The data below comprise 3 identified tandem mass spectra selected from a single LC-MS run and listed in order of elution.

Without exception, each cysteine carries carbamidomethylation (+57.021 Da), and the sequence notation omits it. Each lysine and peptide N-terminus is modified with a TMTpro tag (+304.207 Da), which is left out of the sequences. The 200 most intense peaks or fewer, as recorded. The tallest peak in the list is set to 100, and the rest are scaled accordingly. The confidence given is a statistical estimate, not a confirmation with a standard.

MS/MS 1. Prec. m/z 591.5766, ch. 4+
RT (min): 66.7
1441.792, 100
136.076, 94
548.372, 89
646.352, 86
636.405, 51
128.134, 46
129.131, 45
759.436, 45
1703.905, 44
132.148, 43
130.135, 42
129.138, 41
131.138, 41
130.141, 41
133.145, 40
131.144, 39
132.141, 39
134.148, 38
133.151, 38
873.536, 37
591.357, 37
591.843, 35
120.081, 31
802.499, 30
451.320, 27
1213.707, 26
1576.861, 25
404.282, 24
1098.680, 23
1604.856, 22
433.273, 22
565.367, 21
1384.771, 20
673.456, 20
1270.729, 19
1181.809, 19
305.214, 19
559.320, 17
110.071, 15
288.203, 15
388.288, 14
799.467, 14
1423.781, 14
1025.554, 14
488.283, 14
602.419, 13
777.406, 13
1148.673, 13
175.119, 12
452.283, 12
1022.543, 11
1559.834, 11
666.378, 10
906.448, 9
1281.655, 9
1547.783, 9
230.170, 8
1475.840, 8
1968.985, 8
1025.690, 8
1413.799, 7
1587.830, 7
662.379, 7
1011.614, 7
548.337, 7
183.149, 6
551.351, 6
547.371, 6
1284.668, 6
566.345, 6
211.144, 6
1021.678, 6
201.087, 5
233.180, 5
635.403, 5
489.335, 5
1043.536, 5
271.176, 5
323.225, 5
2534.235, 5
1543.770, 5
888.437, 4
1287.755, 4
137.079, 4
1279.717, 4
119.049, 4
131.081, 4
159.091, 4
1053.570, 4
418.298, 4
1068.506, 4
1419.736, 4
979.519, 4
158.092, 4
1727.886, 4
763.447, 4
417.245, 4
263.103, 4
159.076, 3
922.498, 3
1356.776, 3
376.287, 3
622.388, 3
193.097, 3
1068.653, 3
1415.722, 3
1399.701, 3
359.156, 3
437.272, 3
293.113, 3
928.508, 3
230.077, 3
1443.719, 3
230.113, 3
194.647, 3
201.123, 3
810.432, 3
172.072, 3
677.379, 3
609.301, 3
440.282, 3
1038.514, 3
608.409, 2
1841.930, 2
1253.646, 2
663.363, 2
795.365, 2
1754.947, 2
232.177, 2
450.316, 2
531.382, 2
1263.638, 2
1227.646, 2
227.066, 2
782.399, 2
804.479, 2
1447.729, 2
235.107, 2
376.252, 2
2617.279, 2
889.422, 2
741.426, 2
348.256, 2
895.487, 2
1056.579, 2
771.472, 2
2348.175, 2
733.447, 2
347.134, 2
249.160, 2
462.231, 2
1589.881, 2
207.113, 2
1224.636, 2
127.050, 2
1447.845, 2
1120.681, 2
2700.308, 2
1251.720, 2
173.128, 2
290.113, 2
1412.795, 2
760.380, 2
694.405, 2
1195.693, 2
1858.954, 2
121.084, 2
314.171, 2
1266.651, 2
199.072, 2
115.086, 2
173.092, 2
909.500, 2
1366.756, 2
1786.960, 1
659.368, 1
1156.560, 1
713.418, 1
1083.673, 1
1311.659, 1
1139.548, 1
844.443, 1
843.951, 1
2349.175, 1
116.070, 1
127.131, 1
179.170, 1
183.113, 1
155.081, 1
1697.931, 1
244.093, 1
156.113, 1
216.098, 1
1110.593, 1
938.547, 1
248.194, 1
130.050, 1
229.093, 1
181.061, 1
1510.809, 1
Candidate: VFDKDGNGYISAAELR (prob. 99%)
Peak assignments: y(1) at 175.119, y(2) at 288.203, y(3) at 417.245, y(4) at 488.283, y(5) at 559.320, y(6) at 646.352, y(7) at 759.436, y(8) at 922.498, y(9) at 979.519, b(1) at 404.282, b(2) at 551.351, b(3) at 666.378, b(4) at 1098.680, b(5) at 1213.707, b(6) at 1270.729, b(7) at 1384.771, b(8) at 1441.792, b(9) at 1604.856, y(1)-NH3 at 158.092, y(2)-NH3 at 271.176, y(7)-H2O at 741.426, b(5)-H2O at 1195.693, b(7)-H2O at 1366.756, b(8)-H2O at 1423.781, b(9)-NH3 at 1587.830, b(11)-H2O at 1786.960, a(1) at 376.287, a(7) at 1356.776, a(8) at 1413.799, a(9) at 1576.861, int SA-CO at 131.081, int SA at 159.076, int GN at 172.072, int AE-CO at 173.092, int IS-CO at 173.128, int IS-H2O at 183.113, int AE at 201.087, int IS at 201.123, int GNG at 229.093, int SAA at 230.113, int FD-CO at 235.107, int FD at 263.103, int AEL at 314.171, int SAAE at 359.156, int DK at 548.337, int DKD at 663.363, int FDKD at 810.432, Imm-F at 120.081, Imm-Y at 136.076, cleaved tag at 305.214, reporter at 127.131, reporter at 128.134, reporter at 129.131, reporter at 129.138, reporter at 130.135, reporter at 130.141, reporter at 131.138, reporter at 131.144, reporter at 132.141, reporter at 132.148, reporter at 133.145, reporter at 133.151, reporter at 134.148, Imm-F isotope at 121.084, Imm-Y isotope at 137.079

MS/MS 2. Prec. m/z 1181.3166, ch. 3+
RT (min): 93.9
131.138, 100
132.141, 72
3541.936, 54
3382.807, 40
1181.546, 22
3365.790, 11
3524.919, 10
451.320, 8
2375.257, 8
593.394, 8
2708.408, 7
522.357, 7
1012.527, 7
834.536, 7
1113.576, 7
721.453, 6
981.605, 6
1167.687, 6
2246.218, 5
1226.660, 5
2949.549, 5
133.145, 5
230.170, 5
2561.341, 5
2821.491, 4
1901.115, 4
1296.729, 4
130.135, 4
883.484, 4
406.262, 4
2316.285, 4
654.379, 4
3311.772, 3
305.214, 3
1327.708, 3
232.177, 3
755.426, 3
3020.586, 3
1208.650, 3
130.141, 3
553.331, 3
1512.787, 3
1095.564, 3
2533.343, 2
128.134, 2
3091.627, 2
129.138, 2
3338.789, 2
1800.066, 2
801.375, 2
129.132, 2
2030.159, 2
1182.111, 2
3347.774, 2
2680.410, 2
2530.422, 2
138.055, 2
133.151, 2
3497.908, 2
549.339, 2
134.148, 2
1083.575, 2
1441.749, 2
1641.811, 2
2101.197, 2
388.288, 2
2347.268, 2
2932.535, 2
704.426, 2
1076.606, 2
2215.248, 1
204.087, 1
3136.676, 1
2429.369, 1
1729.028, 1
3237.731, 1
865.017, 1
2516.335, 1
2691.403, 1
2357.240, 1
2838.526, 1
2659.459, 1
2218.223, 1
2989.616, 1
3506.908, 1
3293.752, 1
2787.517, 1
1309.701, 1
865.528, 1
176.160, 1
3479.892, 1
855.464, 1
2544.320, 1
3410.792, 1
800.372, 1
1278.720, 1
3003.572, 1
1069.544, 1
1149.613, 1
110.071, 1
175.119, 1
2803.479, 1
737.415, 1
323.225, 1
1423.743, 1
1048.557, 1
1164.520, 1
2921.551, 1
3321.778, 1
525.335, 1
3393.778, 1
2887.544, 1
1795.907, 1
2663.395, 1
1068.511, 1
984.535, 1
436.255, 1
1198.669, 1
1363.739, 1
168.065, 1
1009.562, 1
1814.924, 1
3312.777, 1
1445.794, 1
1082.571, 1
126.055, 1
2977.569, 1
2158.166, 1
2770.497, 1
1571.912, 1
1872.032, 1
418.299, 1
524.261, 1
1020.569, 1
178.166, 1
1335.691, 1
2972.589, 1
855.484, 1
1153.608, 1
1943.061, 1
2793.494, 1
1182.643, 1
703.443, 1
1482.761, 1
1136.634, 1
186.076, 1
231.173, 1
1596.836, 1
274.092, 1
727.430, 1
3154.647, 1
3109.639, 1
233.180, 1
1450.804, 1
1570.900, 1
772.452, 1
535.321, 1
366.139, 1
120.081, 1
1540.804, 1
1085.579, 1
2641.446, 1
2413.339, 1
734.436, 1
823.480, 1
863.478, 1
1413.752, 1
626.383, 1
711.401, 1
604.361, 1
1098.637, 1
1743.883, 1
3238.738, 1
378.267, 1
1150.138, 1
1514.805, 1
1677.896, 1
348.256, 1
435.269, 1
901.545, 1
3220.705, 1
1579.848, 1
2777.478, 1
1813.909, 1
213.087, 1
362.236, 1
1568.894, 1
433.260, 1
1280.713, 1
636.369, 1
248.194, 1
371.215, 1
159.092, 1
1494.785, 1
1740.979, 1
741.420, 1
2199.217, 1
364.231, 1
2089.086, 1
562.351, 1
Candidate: TFTTQETITNAETAKEWFLQAAK (prob. 99%)
Peak assignments: y(1) at 451.320, y(2) at 522.357, y(3) at 593.394, y(4) at 721.453, y(5) at 834.536, y(6) at 981.605, y(7) at 1167.687, y(8) at 1296.729, y(9) at 1729.028, y(9)^2 at 865.017, y(10) at 1800.066, y(11) at 1901.115, y(12) at 2030.159, y(13) at 2101.197, y(14) at 2215.248, y(15) at 2316.285, y(16) at 2429.369, y(17) at 2530.422, y(18) at 2659.459, y(19) at 2787.517, y(21) at 2989.616, y(22) at 3136.676, b(1) at 406.262, b(2) at 553.331, b(3) at 654.379, b(4) at 755.426, b(5) at 883.484, b(6) at 1012.527, b(7) at 1113.576, b(8) at 1226.660, b(9) at 1327.708, b(10) at 1441.749, b(11) at 1512.787, b(14) at 1813.909, b(15) at 2246.218, b(16) at 2375.257, b(17) at 2561.341, b(18) at 2708.408, b(19) at 2821.491, b(20) at 2949.549, b(21) at 3020.586, b(22) at 3091.627, y(4)-H2O at 703.443, y(4)-NH3 at 704.426, y(8)-H2O at 1278.720, y(15)-NH3^2 at 1150.138, y(18)-H2O at 2641.446, y(19)-NH3 at 2770.497, y(21)-NH3 at 2972.589, b(2)-H2O at 535.321, b(3)-H2O at 636.369, b(4)-H2O at 737.415, b(7)-H2O at 1095.564, b(8)-H2O at 1208.650, b(9)-H2O at 1309.701, b(10)-H2O at 1423.743, b(11)-H2O at 1494.785, b(14)-H2O at 1795.907, b(16)-H2O at 2357.240, b(17)-NH3 at 2544.320, b(19)-H2O at 2803.479, b(20)-NH3 at 2932.535, b(21)-NH3 at 3003.572, a(1) at 378.267, a(2) at 525.335, a(3) at 626.383, a(4) at 727.430, a(5) at 855.484, a(6) at 984.535, a(7) at 1085.579, a(8) at 1198.669, a(10) at 1413.752, a(15) at 2218.223, a(16) at 2347.268, a(17) at 2533.343, a(18) at 2680.410, a(19) at 2793.494, a(20) at 2921.551, p at 3541.936, int KE at 562.351, int ETAK at 734.436, Imm-F at 120.081, Imm-W at 159.092, cleaved tag at 305.214, reporter at 128.134, reporter at 129.132, reporter at 129.138, reporter at 130.135, reporter at 130.141, reporter at 131.138, reporter at 132.141, reporter at 133.145, reporter at 133.151, reporter at 134.148, b(14) isotope at 1814.924

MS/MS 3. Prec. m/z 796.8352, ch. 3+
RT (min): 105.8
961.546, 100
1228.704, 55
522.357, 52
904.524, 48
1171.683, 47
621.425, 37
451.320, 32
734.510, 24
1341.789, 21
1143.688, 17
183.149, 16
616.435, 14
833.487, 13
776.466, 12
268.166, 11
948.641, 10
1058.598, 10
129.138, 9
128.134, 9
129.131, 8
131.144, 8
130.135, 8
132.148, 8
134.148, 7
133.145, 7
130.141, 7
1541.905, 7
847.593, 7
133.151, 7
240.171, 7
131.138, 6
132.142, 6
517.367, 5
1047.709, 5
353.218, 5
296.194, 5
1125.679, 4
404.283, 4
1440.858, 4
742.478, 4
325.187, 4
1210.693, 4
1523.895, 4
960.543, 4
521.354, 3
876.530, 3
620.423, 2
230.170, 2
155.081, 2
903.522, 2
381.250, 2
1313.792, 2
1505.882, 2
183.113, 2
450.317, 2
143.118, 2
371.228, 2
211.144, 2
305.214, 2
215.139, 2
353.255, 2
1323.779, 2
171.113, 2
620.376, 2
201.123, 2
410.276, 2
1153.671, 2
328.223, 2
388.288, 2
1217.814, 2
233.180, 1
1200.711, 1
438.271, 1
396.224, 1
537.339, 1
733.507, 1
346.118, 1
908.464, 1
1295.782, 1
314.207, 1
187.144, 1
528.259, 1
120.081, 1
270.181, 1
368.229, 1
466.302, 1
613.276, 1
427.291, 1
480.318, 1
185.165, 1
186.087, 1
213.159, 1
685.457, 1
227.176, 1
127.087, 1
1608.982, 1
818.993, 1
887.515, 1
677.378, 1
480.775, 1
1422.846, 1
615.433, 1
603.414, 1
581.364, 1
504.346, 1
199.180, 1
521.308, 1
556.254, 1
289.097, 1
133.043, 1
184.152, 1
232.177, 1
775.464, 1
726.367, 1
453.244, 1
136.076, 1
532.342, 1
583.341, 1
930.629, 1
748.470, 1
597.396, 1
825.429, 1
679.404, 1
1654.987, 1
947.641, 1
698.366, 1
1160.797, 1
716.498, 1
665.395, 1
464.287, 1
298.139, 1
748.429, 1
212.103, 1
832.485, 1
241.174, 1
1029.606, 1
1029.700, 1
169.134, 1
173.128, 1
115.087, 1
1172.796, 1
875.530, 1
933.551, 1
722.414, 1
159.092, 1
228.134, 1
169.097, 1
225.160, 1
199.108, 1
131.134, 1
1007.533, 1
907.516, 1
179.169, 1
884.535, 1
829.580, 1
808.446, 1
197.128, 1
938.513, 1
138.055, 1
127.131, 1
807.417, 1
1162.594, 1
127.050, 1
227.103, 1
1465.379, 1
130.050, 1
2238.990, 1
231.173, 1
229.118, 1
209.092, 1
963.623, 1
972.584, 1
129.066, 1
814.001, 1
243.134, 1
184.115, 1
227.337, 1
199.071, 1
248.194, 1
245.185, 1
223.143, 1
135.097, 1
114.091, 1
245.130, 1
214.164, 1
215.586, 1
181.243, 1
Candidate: VLVCGAGPIGIVTLLVAK (prob. 99%)
Peak assignments: y(1) at 451.320, y(2) at 522.357, y(3) at 621.425, y(4) at 734.510, y(5) at 847.593, y(6) at 948.641, y(7) at 1047.709, y(8) at 1160.797, y(9) at 1217.814, b(1) at 404.283, b(2) at 517.367, b(3) at 616.435, b(4) at 776.466, b(5) at 833.487, b(6) at 904.524, b(7) at 961.546, b(8) at 1058.598, b(9) at 1171.683, b(10) at 1228.704, b(11) at 1341.789, b(12) at 1440.858, b(13) at 1541.905, b(14) at 1654.987, y(2)-H2O at 504.346, y(3)-H2O at 603.414, y(4)-H2O at 716.498, y(6)-H2O at 930.629, y(7)-H2O at 1029.700, b(9)-H2O at 1153.671, b(10)-H2O at 1210.693, b(11)-H2O at 1323.779, b(12)-H2O at 1422.846, b(13)-H2O at 1523.895, a(4) at 748.470, a(6) at 876.530, a(7) at 933.551, a(9) at 1143.688, a(10) at 1200.711, a(11) at 1313.792, int GP-CO at 127.087, int GA at 129.066, int IG-CO at 143.118, int GP at 155.081, int IG at 171.113, int VT-CO at 173.128, int VT-H2O at 183.113, int PI-CO at 183.149, int LV-CO at 185.165, int GAG at 186.087, int TL-CO at 187.144, int TL-H2O at 197.128, int LL-CO at 199.180, int VT at 201.123, int PI at 211.144, int LV at 213.159, int TL at 215.139, int LL at 227.176, int GPI at 268.166, int GIV at 270.181, int CGA at 289.097, int IVT-H2O at 296.194, int IVT at 314.207, int GPIG at 325.187, int TLL at 328.223, int CGAG at 346.118, int GIVT at 371.228, int PIGI at 381.250, int IVTL at 427.291, int PIGIV at 480.318, int PIGIVT at 581.364, Imm-C(cam) at 133.043, cleaved tag at 305.214, reporter at 127.131, reporter at 128.134, reporter at 129.131, reporter at 129.138, reporter at 130.135, reporter at 130.141, reporter at 131.134, reporter at 131.138, reporter at 131.144, reporter at 132.142, reporter at 132.148, reporter at 133.145, reporter at 133.151, reporter at 134.148, int VT-H2O isotope at 184.115, int PI-CO isotope at 184.152, int LV isotope at 214.164

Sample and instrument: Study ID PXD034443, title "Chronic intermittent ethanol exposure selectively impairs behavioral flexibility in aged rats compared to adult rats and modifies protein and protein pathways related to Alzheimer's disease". organism=Rattus norvegicus. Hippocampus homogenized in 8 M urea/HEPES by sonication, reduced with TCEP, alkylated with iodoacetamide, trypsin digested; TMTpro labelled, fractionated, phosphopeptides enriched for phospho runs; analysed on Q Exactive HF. The sample: material: hippocampus; time: aged (70 weeks old at start); tmt mix: ethanol gavage and water gavage rats; fraction: 10. Peptides were generated by digestion with trypsin. Measurements were performed with Q Exactive HF as the instrument.